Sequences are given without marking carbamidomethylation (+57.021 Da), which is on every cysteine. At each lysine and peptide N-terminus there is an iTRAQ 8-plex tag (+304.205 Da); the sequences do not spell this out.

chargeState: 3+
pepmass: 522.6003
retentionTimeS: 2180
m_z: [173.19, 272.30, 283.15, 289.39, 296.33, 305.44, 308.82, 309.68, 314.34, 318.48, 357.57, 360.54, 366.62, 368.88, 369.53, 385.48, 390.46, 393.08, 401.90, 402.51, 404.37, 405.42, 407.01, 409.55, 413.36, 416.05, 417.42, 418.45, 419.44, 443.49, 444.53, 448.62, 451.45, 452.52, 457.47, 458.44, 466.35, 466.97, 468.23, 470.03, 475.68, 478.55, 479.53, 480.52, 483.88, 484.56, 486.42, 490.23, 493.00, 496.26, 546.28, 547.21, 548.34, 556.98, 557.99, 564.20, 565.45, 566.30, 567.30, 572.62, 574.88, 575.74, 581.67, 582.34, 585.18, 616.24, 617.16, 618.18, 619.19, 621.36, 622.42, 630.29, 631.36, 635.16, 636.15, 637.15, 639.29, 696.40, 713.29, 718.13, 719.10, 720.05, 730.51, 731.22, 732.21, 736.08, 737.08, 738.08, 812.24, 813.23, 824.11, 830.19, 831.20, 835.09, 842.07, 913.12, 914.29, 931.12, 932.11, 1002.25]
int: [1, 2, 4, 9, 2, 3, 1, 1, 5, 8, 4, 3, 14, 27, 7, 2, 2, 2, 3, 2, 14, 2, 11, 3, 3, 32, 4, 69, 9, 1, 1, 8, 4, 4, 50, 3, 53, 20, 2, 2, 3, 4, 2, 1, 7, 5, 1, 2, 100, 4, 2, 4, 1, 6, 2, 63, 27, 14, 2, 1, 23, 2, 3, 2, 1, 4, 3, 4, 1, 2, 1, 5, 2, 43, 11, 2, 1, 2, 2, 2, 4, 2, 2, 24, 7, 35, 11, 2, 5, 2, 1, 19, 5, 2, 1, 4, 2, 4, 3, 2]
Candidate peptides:
1) LPTDVTACDNR - near certain
Mods: only the fixed ones; Molecular formula: C57[13C]7H108N19[15N]O23S; Error: -2.0 ppm; Bonds covered: 8 of 10; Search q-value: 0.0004; Protein: NudC domain-containing protein 1 (Nudcd1, A0A9K3Y8F7); Location: 103-113; Order not shown by the fragments: P2-T3, N10-R11
Explained peaks: 289.39 = y2, 318.48 = y5++, 368.88 = y6++, 404.37 = y3, 405.42 = y3 isotope, 407.01 = b5-H2O++, 416.05 = b5++, 418.45 = y7++, 457.47 = b6-H2O++, 466.35 = b6++, 475.68 = y8++, 493.00 = b7-H2O++, 564.20 = y4, 574.88 = y10++, 616.24 = b3, 635.16 = y5, 636.15 = y5 isotope, 731.22 = b4, 732.21 = b4 isotope, 736.08 = y6, 737.08 = y6 isotope, 830.19 = b5, 831.20 = b5 isotope

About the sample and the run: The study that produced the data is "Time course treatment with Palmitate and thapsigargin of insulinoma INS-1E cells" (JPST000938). The sample analysed here came from Rattus rattus. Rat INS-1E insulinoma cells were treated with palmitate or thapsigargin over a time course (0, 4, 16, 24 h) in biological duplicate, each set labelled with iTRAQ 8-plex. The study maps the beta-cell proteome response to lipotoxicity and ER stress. Conditions of this sample: material: INS-1E insulinoma cells; strain: INS-1E. enzyme=trypsin. The peptide ions were fragmented by CID; the mass spectrometer was LTQ Orbitrap Velos. Expect fragment mass errors of up to 0.5 m/z.